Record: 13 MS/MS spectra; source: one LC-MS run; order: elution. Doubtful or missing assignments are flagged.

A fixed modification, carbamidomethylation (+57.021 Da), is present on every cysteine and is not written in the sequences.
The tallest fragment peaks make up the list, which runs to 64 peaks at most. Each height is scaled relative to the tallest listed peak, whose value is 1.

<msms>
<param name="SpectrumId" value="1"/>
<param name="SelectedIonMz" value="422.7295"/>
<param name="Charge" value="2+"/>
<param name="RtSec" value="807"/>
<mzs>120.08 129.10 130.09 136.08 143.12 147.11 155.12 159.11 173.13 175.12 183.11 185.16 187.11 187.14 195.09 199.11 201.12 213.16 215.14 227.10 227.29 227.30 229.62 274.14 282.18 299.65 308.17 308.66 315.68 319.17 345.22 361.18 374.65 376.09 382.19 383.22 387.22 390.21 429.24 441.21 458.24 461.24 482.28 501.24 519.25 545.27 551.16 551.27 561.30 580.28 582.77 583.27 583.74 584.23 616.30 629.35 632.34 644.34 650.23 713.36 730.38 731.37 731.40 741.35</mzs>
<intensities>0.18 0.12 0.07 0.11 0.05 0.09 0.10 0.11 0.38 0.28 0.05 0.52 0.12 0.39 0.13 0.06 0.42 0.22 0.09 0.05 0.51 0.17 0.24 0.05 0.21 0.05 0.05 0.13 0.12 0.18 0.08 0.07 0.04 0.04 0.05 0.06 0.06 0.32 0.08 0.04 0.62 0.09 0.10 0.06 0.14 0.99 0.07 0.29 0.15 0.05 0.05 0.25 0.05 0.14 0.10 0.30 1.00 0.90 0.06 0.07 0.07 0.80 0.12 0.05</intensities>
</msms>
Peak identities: 175.12 -> y1 +R | 361.18 -> y3 +GE | 458.24 -> y4 +P | 229.62 -> y4++ | 545.27 -> y5 +S | 644.34 -> y6 +V | 731.37 -> y7 +S | 201.12 -> b2 +LS | 387.22 -> b4 +VS | 441.21 -> y4-NH3 | 713.36 -> y7-H2O | 183.11 -> b2-H2O | 282.18 -> b3-H2O | 173.13 -> a2 | 159.11 -> int SV-CO | 187.11 -> int SV | 274.14 -> int SVS
Best candidate: LSVSPGER [99%]
Mods: none
Monoisotopic mass: 843.4450 Da
Explained intensity: 43%
Residues whose order the peaks leave open: G6-E7

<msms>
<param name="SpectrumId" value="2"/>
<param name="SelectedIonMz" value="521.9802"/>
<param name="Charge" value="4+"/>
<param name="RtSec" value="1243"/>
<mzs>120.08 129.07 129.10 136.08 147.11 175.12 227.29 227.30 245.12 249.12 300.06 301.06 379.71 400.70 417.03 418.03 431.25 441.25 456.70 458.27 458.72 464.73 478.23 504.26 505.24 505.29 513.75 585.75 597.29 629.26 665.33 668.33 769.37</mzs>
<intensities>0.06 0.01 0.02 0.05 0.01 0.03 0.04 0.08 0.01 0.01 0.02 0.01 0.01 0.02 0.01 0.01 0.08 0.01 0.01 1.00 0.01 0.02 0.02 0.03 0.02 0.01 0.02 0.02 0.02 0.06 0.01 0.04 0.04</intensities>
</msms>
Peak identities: 175.12 -> y1 +R | 456.70 -> y6++ | 585.75 -> y8++ +EE | 629.26 -> y9++ +S | 665.33 -> b6 | 136.08 -> imm Y
Best candidate: IIHEDGYSEEECRQ(deam)YR [80%]

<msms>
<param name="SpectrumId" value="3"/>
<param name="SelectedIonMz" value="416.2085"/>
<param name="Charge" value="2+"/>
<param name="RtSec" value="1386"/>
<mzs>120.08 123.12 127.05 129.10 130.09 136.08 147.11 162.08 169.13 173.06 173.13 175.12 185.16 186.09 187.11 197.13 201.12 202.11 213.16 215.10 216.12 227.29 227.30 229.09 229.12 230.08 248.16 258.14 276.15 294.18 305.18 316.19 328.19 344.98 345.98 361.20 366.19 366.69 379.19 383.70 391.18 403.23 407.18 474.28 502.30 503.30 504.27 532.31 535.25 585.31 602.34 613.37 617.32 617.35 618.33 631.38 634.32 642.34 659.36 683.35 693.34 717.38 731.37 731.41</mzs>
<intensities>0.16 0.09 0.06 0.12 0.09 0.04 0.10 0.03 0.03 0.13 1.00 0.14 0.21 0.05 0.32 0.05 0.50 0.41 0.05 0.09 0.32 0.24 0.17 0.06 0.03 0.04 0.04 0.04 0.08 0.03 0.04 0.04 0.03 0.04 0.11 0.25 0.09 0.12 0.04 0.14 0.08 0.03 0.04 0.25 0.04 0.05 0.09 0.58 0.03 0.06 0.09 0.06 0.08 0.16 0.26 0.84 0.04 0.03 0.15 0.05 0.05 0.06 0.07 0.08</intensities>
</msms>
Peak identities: 175.12 -> y1 +R | 361.20 -> y2 +W | 474.28 -> y3 +I | 602.34 -> y4 +Q | 659.36 -> y5 +G | 173.06 -> b2 +GN(deam) | 230.08 -> b3 +G | 585.31 -> y4-NH3 | 642.34 -> y5-NH3 | 379.19 -> y6-NH3++
Best candidate: GN(deam)GQIWR [85%]
Mods: deamidation on N2
Monoisotopic mass: 830.4035 Da
Explained intensity: 13%
From protein: Scavenger receptor cysteine-rich type 1 protein M130 (CD163, Q86VB7)
Residues whose order the peaks leave open: G1-N2

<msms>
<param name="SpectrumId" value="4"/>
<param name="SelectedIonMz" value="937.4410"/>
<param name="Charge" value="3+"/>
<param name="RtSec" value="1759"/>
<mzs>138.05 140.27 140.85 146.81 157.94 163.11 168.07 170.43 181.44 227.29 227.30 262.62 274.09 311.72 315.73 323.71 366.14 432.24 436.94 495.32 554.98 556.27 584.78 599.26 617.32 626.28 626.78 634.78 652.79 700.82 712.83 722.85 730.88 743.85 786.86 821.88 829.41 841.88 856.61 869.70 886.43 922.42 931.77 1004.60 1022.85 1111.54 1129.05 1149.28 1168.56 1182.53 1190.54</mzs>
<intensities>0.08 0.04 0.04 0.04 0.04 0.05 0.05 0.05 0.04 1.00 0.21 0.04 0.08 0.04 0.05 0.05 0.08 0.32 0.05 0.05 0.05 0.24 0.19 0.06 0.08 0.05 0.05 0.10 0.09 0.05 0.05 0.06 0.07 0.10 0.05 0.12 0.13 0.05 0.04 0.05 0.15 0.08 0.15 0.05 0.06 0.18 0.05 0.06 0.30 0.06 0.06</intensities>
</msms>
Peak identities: 829.41 -> y8 | 886.43 -> y9 +G | 1111.54 -> y11 +PQ | 556.27 -> y11++ | 1168.56 -> y12 +G | 584.78 -> y12++ | 599.26 -> b13++ | 634.78 -> b14++ +A | 712.83 -> b16++ +VG | 821.88 -> b18++ +FA | 841.88 -> b19-NH3++ | 931.77 -> precursor-NH3+++
Best candidate: GNP(ox)GSRGENGPTGAVGFAGPQGP(ox)DGQP(ox)GVK [30%]

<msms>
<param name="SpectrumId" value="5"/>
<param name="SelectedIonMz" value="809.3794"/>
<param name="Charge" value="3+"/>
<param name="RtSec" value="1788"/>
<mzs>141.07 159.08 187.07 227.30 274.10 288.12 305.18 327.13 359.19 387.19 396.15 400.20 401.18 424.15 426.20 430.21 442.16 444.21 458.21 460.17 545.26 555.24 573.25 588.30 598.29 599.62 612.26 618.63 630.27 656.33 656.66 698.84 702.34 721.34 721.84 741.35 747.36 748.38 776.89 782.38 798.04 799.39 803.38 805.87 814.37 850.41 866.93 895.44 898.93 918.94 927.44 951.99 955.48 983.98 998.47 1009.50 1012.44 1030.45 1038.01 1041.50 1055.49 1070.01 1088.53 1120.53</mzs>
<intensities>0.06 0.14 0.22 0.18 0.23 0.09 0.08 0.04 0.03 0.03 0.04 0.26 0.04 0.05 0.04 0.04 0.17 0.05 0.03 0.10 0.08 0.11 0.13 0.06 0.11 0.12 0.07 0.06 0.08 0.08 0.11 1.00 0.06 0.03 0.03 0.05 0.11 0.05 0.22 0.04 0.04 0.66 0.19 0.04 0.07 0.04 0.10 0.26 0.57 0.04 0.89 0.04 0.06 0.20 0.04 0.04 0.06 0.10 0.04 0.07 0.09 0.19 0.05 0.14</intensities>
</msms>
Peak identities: 305.18 -> y3 +TGK | 588.30 -> y6 +PGE | 702.34 -> y8 +GG | 799.39 -> y9 +P | 400.20 -> y9++ | 955.48 -> y11 +GV | 698.84 -> y15++ | 748.38 -> y16++ +V | 776.89 -> y17++ +G | 850.41 -> y18++ +M(ox) | 898.93 -> y19++ +P | 927.44 -> y20++ +G | 983.98 -> y21++ +L | 1041.50 -> y22++ +D | 1070.01 -> y23++ +G | 1120.53 -> y24++ +T | 747.36 -> y24+++ | 187.07 -> b2 +GE | 288.12 -> b3 +T | 460.17 -> b5 +GD | 573.25 -> b6 +L | 630.27 -> b7 +G | 1030.45 -> b11 | 814.37 -> b17++ | 866.93 -> y19-CH4SO++ | 895.44 -> y20-CH4SO++ | 918.94 -> y20-NH3++ | 951.99 -> y21-CH4SO++ | 1009.50 -> y22-CH4SO++ | 1038.01 -> y23-CH4SO++ | 1088.53 -> y24-CH4SO++ | 327.13 -> b4-H2O | 442.16 -> b5-H2O | 555.24 -> b6-H2O | 612.26 -> b7-H2O | 1012.44 -> b11-H2O | 805.87 -> b17-NH3++ | 159.08 -> a2 | 545.26 -> a6 | 803.38 -> precursor-H2O+++ | 274.10 -> int TGD | 387.19 -> int TGDL | 401.18 -> int PM(ox)GV | 598.29 -> int P(ox)GRDGV
Best candidate: GETGDLGPM(ox)GVP(ox)GRDGVPGGPGETGK [65%]

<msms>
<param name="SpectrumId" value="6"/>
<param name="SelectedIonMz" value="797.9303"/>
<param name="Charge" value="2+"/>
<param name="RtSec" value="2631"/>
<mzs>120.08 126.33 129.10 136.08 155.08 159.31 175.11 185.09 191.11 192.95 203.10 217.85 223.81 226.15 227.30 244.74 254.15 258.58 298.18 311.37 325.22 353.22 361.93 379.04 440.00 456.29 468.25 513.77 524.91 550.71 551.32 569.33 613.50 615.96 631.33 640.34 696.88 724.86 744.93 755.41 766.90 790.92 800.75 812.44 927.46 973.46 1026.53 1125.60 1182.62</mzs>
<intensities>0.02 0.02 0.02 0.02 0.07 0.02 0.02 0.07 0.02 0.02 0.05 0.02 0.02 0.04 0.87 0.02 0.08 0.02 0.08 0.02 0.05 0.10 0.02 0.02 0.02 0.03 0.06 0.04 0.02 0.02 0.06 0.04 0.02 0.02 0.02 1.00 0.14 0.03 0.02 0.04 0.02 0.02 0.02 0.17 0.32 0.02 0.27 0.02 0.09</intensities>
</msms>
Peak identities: 456.29 -> y4 | 755.41 -> y7 +ANN | 812.44 -> y8 +G | 927.46 -> y9 +N(deam) | 1026.53 -> y10 +V | 513.77 -> y10++ | 1125.60 -> y11 +V | 1182.62 -> y12 +G | 640.34 -> y13++ +P | 696.88 -> y14++ +L | 203.10 -> b2 +TT | 569.33 -> b6 | 185.09 -> b2-H2O | 298.18 -> b3-H2O | 551.32 -> b6-H2O | 175.11 -> a2 | 155.08 -> int PG | 254.15 -> int PGV | 353.22 -> int PGVV | 468.25 -> int PGVVN(deam)
Best candidate: TTLPGVVN(deam)GANNPAIR [99%]
Mods: deamidation on N8
Monoisotopic mass: 1593.8475 Da
Explained intensity: 65%
From protein: Acid sphingomyelinase-like phosphodiesterase 3b (SMPDL3B, Q92485)
Residues whose order the peaks leave open: A10-N12, P13-R16

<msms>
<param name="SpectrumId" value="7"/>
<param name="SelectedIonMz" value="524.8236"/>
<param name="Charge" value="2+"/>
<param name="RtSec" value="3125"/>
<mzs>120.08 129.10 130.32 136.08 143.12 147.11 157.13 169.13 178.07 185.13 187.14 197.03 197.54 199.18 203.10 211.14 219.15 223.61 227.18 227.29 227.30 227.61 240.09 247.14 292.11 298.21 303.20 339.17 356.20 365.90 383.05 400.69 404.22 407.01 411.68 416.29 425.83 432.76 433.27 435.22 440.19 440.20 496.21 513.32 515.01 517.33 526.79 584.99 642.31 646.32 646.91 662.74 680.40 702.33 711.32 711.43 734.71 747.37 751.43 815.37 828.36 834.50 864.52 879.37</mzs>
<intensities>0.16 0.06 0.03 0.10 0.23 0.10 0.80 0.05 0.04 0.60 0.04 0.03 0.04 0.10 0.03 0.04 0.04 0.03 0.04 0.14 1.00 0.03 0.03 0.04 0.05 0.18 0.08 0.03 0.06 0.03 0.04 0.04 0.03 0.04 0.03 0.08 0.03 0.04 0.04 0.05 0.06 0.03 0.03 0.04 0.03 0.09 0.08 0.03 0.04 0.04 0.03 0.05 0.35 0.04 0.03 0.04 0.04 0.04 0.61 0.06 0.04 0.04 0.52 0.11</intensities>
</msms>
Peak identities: 147.11 -> y1 +K | 303.20 -> y3 +GV | 416.29 -> y4 +L | 517.33 -> y5 +T | 680.40 -> y6 +Y | 751.43 -> y7 +A | 864.52 -> y8 +L | 432.76 -> y8++ | 185.13 -> b2 +AL | 298.21 -> b3 +L | 129.10 -> y1-H2O | 157.13 -> a2 | 199.18 -> int LL-CO | 227.18 -> int LL | 435.22 -> int YTLG | 136.08 -> imm Y | 433.27 -> y8++ isotope
Best candidate: ALLAYTLGVK [99%]
Mods: none
Monoisotopic mass: 1047.6328 Da
Explained intensity: 54%
Residues whose order the peaks leave open: A1-L2, G8-V9

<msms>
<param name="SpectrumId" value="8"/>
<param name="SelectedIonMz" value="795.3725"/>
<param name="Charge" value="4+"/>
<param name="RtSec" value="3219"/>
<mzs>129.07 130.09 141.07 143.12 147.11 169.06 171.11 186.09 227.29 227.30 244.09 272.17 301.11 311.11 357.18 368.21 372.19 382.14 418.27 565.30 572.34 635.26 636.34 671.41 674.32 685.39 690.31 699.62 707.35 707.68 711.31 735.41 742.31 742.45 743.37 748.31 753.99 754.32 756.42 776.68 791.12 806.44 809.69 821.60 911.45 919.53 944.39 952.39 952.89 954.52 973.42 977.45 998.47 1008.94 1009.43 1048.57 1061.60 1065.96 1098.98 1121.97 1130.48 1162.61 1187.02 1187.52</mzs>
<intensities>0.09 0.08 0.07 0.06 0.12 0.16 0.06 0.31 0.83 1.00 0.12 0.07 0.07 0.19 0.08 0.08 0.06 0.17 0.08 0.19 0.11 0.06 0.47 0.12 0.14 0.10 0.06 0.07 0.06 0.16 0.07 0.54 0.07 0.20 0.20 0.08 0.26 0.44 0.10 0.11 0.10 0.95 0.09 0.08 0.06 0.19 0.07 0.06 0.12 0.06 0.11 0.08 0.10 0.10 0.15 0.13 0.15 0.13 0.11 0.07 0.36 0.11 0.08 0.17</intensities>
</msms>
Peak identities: 147.11 -> y1 +K | 418.27 -> y4 +TAV | 565.30 -> y5 +M(ox) | 636.34 -> y6 +A | 735.41 -> y7 +V | 368.21 -> y7++ | 806.44 -> y8 +A | 919.53 -> y9 +L | 1048.57 -> y10 +E | 1162.61 -> y11 +N | 998.47 -> y26+++ | 186.09 -> b2 +GQ | 301.11 -> b3 +D | 952.39 -> b16++ | 635.26 -> b16+++ | 1008.94 -> b17++ +I | 1065.96 -> b18++ +N | 1130.48 -> b19++ +E | 753.99 -> b19+++ | 1187.02 -> b20++ +L | 130.09 -> y1-NH3 | 572.34 -> y6-CH4SO | 671.41 -> y7-CH4SO | 742.45 -> y8-CH4SO | 169.06 -> b2-NH3 | 1121.97 -> b19-NH3++ | 791.12 -> precursor-NH3++++ | 143.12 -> int AV-CO | 171.11 -> int AV | 244.09 -> int QD | 357.18 -> int INE | 754.32 -> b19+++ isotope | 952.89 -> b16++ isotope | 1009.43 -> b17++ isotope | 1187.52 -> b20++ isotope
Best candidate: GQDMETEAHQNKLEEM(diox)INELAVAM(ox)TAVK [20%]; or GQDM(diox)ETEAHQNKLEEMINELAVAM(ox)TAVK [15%]
The site of the modification is ambiguous.

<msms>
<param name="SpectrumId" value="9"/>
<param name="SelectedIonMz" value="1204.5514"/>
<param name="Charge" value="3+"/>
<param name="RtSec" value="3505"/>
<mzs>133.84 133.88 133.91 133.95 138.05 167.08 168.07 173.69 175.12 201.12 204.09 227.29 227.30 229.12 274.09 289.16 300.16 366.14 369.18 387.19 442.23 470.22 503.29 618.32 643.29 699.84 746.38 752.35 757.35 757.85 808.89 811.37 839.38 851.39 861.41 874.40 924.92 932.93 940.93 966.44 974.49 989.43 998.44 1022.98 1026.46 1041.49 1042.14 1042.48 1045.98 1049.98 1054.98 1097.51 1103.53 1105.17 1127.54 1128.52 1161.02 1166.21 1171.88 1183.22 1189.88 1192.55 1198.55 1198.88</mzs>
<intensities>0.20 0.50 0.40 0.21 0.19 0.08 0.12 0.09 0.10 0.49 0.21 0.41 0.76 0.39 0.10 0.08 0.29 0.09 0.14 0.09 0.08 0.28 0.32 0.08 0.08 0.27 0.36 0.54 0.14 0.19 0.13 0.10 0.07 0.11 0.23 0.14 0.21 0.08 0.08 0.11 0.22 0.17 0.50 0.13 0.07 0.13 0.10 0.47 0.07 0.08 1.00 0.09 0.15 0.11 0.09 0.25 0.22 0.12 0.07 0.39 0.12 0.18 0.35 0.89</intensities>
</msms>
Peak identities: 175.12 -> y1 +R | 289.16 -> y2 +N | 503.29 -> y4 +TI | 618.32 -> y5 +D | 746.38 -> y6 +Q | 861.41 -> y7 +D | 974.49 -> y8 +I | 1103.53 -> y9 +E | 752.35 -> y13++ | 808.89 -> y14++ +L | 932.93 -> y16++ +TM(ox) | 1049.98 -> y18++ +YA | 1128.52 -> y29+++ | 1166.21 -> y30+++ +I | 229.12 -> b2 +DI | 300.16 -> b3 +A | 387.19 -> b4 +S | 851.39 -> b8 | 1127.54 -> b10 +LY | 699.84 -> b12++ +RN(deam) | 757.35 -> b13++ +D | 874.40 -> b15++ +YA | 924.92 -> b16++ +T | 998.44 -> b17++ +M(ox) | 1054.98 -> b18++ +L | 1161.02 -> b20++ +PD | 369.18 -> b4-H2O | 470.22 -> b5-H2O | 989.43 -> b17-H2O++ | 1045.98 -> b18-H2O++ | 201.12 -> a2 | 1183.22 -> precursor-CH4SO+++ | 1198.55 -> precursor-H2O+++ | 1198.88 -> precursor-NH3+++ | 643.29 -> int PDSTEI | 757.85 -> b13++ isotope
Best candidate: DIASTPHELYRN(deam)DYATM(ox)LPDSTEIDQDTINR [90%]
Mods: deamidation on N12 and oxidation on M17
Monoisotopic mass: 3610.6370 Da
Explained intensity: 64%
From protein: Collagen alpha-2(VI) chain (COL6A2, P12110)
Residues whose order the peaks leave open: T5-E8, L9-Y10, R11-N12, Y14-A15, P19-D20, S21-T22, T28-I29

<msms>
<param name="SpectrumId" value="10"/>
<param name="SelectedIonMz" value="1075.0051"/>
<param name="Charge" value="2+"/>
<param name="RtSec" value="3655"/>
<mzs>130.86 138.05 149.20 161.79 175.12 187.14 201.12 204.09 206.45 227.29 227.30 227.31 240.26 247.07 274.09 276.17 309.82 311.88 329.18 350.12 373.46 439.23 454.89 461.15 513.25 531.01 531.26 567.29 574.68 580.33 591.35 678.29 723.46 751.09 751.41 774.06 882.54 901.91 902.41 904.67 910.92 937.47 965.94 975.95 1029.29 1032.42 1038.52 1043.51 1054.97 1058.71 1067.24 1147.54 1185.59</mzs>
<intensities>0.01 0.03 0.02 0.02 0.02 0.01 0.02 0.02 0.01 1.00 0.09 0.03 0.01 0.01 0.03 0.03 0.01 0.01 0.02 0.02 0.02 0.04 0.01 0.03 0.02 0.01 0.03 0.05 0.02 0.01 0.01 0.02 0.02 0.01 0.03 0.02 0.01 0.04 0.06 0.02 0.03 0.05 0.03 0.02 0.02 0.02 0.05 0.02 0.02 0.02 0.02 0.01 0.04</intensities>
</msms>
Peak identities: 175.12 -> y1 +R | 276.17 -> y2 +T | 439.23 -> y3 +Y | 567.29 -> y4 +Q | 751.41 -> y6 +AL | 937.47 -> y8 +GE | 1038.52 -> y9 +T | 1185.59 -> y10 +F | 910.92 -> y16++ | 201.12 -> b2 +SL | 329.18 -> b3 +Q | 531.26 -> b4 +W(ox) | 678.29 -> b5 +M(ox) | 901.91 -> y16-H2O++ | 965.94 -> y17-H2O++ | 513.25 -> b4-H2O | 902.41 -> y16-H2O++ isotope
Best candidate: SLQW(ox)M(ox)AGGTFTGEALQYTR [90%]
Mods: oxidation on W4 and oxidation on M5
Monoisotopic mass: 2147.9946 Da
Explained intensity: 26%
From protein: Collagen alpha-1(VI) chain (COL6A1, P12109)
Residues whose order the peaks leave open: S1-L2, A6-T9, G12-E13, A14-L15

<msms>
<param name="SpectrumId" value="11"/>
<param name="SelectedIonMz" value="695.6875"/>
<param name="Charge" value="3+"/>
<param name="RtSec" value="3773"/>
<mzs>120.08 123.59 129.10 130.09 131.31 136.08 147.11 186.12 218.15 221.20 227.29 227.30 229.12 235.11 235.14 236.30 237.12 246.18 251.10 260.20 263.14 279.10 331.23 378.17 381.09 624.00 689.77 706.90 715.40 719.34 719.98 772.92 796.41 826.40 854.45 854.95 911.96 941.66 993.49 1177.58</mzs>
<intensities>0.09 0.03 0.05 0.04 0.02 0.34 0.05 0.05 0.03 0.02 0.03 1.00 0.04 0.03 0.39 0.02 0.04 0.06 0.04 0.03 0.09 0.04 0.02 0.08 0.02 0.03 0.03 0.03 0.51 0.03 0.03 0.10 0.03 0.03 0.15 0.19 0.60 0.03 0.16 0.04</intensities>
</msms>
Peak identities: 147.11 -> y1 +K | 246.18 -> y2 +V | 715.40 -> y14++ | 772.92 -> y15++ +D | 854.45 -> y16++ +Y | 911.96 -> y17++ +D | 993.49 -> y18++ +Y | 263.14 -> b2 +VY | 378.17 -> b3 +D | 129.10 -> y1-H2O | 130.09 -> y1-NH3 | 235.14 -> a2 | 251.10 -> int YD-CO | 279.10 -> int YD | 136.08 -> imm Y | 854.95 -> y16++ isotope
Best candidate: VYDYDPSSLRDALSASVVK [90%]
Mods: none
Monoisotopic mass: 2084.0426 Da
Explained intensity: 62%
From protein: Secreted phosphoprotein 24 (SPP2, Q13103)
Residues whose order the peaks leave open: P6-V17

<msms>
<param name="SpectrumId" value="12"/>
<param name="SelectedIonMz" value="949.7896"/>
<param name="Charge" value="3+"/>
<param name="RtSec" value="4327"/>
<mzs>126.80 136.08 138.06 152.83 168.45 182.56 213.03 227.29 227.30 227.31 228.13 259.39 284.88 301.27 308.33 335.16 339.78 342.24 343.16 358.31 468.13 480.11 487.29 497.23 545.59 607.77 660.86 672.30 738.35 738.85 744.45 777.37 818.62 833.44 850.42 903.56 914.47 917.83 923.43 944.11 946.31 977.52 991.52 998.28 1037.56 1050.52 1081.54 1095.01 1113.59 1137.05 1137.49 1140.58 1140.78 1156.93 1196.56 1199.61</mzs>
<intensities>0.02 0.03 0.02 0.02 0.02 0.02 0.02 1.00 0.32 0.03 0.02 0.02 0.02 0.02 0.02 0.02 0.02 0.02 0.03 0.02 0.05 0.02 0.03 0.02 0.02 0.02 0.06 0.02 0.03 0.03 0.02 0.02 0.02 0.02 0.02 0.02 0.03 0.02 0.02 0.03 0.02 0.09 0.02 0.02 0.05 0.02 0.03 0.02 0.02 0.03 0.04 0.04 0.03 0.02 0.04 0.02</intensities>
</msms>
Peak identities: 977.52 -> y9 | 1140.58 -> y10 +Y | 914.47 -> y17++ | 1081.54 -> y20++ +NGY | 1196.56 -> y22++ +DD | 228.13 -> b3 +GAV | 343.16 -> b4 +D | 944.11 -> precursor-NH3+++ | 136.08 -> imm Y
Best candidate: GAVDIDDNGYPDLIVGAYGANQVAVYR plus a sodium ion in place of a proton (+21.982 Da), site not determined [40%]

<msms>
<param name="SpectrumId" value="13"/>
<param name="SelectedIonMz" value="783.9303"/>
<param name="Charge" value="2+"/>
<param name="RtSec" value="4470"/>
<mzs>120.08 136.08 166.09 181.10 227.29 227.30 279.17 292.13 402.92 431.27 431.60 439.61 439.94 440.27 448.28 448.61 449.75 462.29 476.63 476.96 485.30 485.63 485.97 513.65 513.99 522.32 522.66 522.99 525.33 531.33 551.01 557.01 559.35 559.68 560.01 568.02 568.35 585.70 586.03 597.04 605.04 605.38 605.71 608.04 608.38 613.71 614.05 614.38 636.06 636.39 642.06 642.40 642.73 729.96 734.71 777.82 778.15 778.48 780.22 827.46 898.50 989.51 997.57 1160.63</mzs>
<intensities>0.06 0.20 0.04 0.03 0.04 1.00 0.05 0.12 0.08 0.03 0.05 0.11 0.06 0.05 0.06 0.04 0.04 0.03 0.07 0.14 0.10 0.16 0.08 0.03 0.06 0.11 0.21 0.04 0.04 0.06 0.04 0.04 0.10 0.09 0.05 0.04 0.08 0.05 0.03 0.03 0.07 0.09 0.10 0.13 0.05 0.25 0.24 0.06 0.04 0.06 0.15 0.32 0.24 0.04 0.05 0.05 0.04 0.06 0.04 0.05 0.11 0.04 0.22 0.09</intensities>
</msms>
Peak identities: 166.09 -> y1 +F | 279.17 -> y2 +L | 827.46 -> b7 | 898.50 -> b8 +A | 449.75 -> b8++ | 997.57 -> b9 +V | 1160.63 -> b10 +Y | 120.08 -> imm F | 136.08 -> imm Y
Best candidate: TLDREVIAVYQLF [85%]
Mods: none
Monoisotopic mass: 1565.8453 Da
Explained intensity: 14%
From protein: Cadherin-13 (CDH13, P55290)
Residues whose order the peaks leave open: T1-I7

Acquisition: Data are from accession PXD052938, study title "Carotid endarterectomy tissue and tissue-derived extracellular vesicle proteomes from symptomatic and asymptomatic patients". The sample derives from Homo sapiens. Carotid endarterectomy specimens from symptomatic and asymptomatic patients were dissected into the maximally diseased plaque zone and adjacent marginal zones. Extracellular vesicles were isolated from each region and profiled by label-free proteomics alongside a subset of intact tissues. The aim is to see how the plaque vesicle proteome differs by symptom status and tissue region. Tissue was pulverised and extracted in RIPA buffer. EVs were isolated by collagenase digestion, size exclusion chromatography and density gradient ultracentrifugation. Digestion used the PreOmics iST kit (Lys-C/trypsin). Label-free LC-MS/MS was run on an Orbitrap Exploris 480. Proteins were cut into peptides with trypsin. Fragmentation: HCD; instrument: Orbitrap Exploris 480.